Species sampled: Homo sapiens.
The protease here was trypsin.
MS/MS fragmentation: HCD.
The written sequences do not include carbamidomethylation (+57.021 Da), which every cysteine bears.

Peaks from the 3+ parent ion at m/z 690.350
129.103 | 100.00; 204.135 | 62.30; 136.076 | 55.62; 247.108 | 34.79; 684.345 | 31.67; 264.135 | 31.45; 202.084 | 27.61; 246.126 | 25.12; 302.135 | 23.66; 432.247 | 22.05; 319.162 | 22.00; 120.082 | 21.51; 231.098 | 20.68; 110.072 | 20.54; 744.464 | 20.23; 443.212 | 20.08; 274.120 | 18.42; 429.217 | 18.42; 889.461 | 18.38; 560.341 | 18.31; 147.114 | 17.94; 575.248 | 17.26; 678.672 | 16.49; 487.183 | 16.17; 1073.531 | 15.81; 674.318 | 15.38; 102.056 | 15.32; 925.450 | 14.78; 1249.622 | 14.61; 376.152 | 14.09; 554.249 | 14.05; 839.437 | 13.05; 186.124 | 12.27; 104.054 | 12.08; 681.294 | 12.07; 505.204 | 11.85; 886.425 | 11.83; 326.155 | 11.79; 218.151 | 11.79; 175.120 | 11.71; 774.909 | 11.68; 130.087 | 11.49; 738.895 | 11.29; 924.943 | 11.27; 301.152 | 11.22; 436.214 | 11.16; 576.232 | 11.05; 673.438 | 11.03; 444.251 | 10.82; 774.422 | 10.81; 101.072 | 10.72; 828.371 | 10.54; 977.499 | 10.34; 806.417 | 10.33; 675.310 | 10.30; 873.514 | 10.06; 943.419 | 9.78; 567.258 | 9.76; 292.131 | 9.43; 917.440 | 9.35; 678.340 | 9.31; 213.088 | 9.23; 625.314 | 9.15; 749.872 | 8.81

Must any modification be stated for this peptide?
No reportable modification.

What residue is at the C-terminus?
That is lysine (K).

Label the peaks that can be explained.
y1-H2O (129.103); y2 (204.135); imm(Y) (136.076); prec-H2O^3+ (684.345); a2 (264.135); y3-NH3 (302.135); y4 (432.247); y3 (319.162); TE internal (231.098); y7 (744.464); b2-H2O (274.120); y16^2+ (889.461); y5 (560.341); y1 (147.114); b5-H2O (575.248); b6-H2O (674.318); imm(E) (102.056); b16-NH3^2+ iso1 (925.450); y11 (1249.622); b3-NH3 (376.152); y2-H2O (186.124); b4-NH3 (505.204); y1-NH3 (130.087); y13^2+ (738.895); b16-NH3^2+ (924.943); y3-H2O (301.152); b5-NH3 (576.232); y6 (673.438); y14^2+ (774.422); a1 (101.072); b6-NH3 (675.310); y8 (873.514); b2 (292.131); b8-H2O (917.440); TE-H2O internal (213.088); y11^2+ (625.314)

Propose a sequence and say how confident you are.
QYTEAVKDCTEALKLDGK - secure

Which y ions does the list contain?
y1, y2, y3, y4, y5, y6, y7, y8, y11, y13, y14 and y16.

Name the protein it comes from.
Mitochondrial import receptor subunit TOM34 (TOMM34, Q15785), residues 242 to 259.

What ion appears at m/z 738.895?
Ion y13^2+ is the peak at m/z 738.895: the last 13 residues (VKDCTEALKLDGK), charge 2+.

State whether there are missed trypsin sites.
2, on the C-terminal side of K7 and K14.